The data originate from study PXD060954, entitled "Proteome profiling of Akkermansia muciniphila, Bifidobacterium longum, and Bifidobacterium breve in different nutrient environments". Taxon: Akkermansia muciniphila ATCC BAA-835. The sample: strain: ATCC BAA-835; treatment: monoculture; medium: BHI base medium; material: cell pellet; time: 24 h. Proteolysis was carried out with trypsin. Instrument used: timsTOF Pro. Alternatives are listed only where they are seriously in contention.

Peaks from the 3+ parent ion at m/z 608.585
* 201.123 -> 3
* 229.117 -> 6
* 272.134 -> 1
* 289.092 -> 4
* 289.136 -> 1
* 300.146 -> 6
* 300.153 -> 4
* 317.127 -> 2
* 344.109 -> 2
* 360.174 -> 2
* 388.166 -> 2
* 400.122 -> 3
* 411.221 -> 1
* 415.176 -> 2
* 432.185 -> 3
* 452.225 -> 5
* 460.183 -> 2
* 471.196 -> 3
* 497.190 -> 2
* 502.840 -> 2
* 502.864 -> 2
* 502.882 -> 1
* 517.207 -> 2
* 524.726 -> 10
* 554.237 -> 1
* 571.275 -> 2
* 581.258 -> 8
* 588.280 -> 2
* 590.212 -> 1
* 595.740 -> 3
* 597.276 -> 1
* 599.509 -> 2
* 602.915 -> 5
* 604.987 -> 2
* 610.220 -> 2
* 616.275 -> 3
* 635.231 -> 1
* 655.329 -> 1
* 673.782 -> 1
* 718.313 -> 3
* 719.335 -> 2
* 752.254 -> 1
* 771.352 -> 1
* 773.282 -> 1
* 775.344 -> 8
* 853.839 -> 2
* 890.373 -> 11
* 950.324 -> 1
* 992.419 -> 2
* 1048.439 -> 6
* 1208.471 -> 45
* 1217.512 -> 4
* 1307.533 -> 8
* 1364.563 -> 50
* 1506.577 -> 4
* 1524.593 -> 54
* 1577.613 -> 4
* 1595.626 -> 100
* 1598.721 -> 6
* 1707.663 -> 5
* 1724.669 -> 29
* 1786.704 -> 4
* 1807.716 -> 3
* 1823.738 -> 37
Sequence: VEAC[Carbamidomethyl]GVC[Carbamidomethyl]GTDGHEYNR (confidence 99%)
Modifications: carbamidomethylation on C4 and carbamidomethylation on C7
Molecular formula: C72H110N24O28S2
Calculated mass: 1822.7363 Da
Cleavages seen: 12 of 15
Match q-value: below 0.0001
Protein match: Alcohol dehydrogenase zinc-binding domain protein (Amuc_2116, B2UPP7)
Position in protein: 35-50
Organism: Akkermansia muciniphila
Precursor neutral mass: 1822.733 Da
Assigned peaks: y3 (452.225), y4 (581.258), y5 (718.313), y6 (775.344), y7 (890.373), y9 (1048.439), y9++ (524.726), y10 (1208.471), y11 (1307.533), y12 (1364.563), y13 (1524.593), y14 (1595.626), y15 (1724.669), b2 (229.117), b3 (300.153), b4 (460.183), b5 (517.207), b6 (616.275), y2-NH3 (272.134), y10-H2O++ (595.740), y12-H2O++ (673.782), y13-H2O (1506.577), y14-H2O (1577.613), y15-NH3 (1707.663), y15-H2O++ (853.839), a2 (201.123), a6 (588.280), prec-NH3+++ (602.915), prec (1823.738), int(C[Carbamidomethyl]GV) (317.127), int(AC[Carbamidomethyl]GV) (388.166)